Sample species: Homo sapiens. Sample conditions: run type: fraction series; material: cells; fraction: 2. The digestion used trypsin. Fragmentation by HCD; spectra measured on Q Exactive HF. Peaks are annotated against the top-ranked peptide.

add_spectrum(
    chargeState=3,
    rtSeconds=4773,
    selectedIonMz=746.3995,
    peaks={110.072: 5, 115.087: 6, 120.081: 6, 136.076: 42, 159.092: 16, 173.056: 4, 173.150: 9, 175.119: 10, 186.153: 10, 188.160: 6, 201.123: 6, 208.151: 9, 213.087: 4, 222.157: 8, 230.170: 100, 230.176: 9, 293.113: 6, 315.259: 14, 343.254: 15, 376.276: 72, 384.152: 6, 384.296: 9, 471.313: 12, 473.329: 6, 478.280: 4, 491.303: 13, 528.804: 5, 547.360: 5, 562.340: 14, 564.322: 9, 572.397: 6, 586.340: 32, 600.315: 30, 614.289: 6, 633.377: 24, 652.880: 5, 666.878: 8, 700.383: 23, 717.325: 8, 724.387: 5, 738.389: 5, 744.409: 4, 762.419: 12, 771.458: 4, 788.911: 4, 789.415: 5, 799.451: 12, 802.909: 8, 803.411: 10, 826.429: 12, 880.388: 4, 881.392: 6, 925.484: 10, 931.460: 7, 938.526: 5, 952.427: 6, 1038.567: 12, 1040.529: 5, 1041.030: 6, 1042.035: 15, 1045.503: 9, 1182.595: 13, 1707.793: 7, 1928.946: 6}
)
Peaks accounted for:
- 136.076: immonium Y
- 230.170: tag ion
- 293.113: int YE
- 315.259: a1
- 343.254: b1
- 376.276: y1
- 471.313: b2
- 478.280: b6²⁺
- 491.303: y2
- 562.340: y3
- 586.340: b3
- 600.315: b8²⁺
- 633.377: y4
- 700.383: b4
- 738.389: b10²⁺
- 744.409: y5-H2O
- 762.419: y5
- 771.458: a5
- 799.451: b5
- 802.909: b11²⁺
- 803.411: b11²⁺ 13C
- 826.429: y12²⁺
- 925.484: y6
- 931.460: b14²⁺
- 938.526: b6-NH3
- 1038.567: y7
- 1182.595: b8-NH3
First choice: [+229.1629]-LQDNVREDLYEAADK[+229.1629]
Conf.: near certain
Mods: a TMT 6/10/11-plex tag on the N-terminus and a TMT 6/10/11-plex tag on K15; Calculated mass: 2236.1741 Da; From protein: Prostaglandin E synthase 2 (PTGES2, Q9H7Z7); Organism: Homo sapiens; Observed mass: 2236.177 Da; Residues whose order the peaks leave open: E7-D8